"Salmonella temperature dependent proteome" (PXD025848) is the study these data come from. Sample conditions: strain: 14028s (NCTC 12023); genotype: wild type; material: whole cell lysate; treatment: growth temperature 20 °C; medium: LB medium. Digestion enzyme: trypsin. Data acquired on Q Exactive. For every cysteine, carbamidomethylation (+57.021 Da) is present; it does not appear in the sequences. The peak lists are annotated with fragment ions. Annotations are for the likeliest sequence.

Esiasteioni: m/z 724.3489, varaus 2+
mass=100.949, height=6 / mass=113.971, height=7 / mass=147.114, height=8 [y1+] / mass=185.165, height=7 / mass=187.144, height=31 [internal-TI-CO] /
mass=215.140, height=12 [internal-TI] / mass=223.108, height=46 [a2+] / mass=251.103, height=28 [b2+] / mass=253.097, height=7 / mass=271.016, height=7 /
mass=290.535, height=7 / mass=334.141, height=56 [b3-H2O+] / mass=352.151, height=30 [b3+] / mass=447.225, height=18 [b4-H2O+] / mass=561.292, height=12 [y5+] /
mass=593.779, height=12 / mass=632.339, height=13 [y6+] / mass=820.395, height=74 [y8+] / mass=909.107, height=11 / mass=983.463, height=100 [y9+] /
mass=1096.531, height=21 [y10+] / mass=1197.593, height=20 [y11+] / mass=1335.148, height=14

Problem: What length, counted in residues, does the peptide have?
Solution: It contains 13 residues.

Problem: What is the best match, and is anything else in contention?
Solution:
#1 SYTIYGMATQANK - 99%